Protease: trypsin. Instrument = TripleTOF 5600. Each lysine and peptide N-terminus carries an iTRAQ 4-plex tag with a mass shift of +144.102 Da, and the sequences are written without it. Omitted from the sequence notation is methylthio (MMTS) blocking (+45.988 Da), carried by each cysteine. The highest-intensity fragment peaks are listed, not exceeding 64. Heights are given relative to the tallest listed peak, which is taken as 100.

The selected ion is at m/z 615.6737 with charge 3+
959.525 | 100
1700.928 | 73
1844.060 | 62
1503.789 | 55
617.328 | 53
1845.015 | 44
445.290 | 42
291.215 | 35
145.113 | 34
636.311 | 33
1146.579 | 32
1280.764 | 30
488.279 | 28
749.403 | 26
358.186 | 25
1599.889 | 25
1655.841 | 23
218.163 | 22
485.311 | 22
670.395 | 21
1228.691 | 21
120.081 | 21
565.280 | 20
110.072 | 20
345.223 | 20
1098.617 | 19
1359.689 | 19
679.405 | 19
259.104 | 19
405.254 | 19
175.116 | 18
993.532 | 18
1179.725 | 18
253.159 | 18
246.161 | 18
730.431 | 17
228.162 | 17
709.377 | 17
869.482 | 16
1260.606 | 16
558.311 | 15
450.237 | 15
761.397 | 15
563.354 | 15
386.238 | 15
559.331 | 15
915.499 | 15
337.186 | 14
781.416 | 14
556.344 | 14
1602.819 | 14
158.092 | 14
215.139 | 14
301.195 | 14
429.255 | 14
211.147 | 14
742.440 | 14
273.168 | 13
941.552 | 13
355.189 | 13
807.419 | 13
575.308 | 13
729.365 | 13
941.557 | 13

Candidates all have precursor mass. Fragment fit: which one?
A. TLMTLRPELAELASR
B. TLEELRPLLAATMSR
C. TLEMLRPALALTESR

B: TLEELRPLLAATMSR.

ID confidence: high
Peak identities:
959.525 y9
617.328 b4
636.311 y6
1280.764 b10
488.279 b3
749.403 y7
1599.889 y14
218.163 a1
565.280 y5
1098.617 y10-NH3
175.116 y1
246.161 b1
869.482 b6-NH3
558.311 y10^2
158.092 y1-NH3